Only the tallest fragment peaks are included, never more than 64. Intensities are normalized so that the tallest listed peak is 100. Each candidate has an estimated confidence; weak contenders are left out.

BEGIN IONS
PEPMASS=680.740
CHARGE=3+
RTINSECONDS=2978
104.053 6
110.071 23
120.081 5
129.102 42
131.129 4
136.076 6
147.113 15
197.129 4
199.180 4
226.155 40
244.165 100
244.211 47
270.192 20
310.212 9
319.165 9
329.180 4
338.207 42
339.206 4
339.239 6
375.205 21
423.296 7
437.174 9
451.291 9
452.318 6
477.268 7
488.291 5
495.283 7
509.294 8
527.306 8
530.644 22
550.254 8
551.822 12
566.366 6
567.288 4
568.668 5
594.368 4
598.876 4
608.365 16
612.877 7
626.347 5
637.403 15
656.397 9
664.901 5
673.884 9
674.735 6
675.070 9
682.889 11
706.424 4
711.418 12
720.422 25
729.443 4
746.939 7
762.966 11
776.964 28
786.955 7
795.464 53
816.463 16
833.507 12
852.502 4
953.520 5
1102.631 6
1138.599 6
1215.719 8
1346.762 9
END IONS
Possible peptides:
- [Gln->pyro-Glu]-QLLLPKLINAHSQIIMPK, firm, 99%
Chemical formula: C95H162N24O23S
Calculated mass: 2039.1965 Da
Share of listed intensity explained: 70%
Bonds covered: 14 of 17
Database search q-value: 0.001
Source protein: Uncharacterized protein LOC103507166 isoform X1 (LOC103507166, A0A1S3CXH2)
Location: 20-37
Protein's organism: Diaphorina citri
Fragment assignments: 244.17 y2+, 795.46 y14++, 129.10 y1-H2O+, 338.21 b3+, 226.16 y2-H2O+, 776.96 b14++, 720.42 b13++, 110.07 immonium H, 375.21 y3+, 816.46 y7+, 637.40 int PKLINA, 147.11 y1+, 711.42 b13-H2O++, 833.51 b15++, 682.89 y12++, 1346.76 y12-H2O+, 675.07 prec-NH3+++, 673.88 y12-H2O++, 451.29 b4+, 310.21 a3+, 656.40 b12++, 786.96 y14-NH3++, 477.27 y8++, 746.94 y13++, 612.88 b11++, 423.30 a4+, 674.74 prec-H2O+++, 339.24 int LPK, 566.37 int PKLIN, 104.05 immonium M, 1138.60 y10+, 953.52 y8+, 626.35 y11++, 488.29 y4+, 329.18 int SQI, 197.13 a2+

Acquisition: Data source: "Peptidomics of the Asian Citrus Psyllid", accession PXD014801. The sample is from Diaphorina citri. The samples were not digested with a protease. MS used: Orbitrap Fusion Lumos.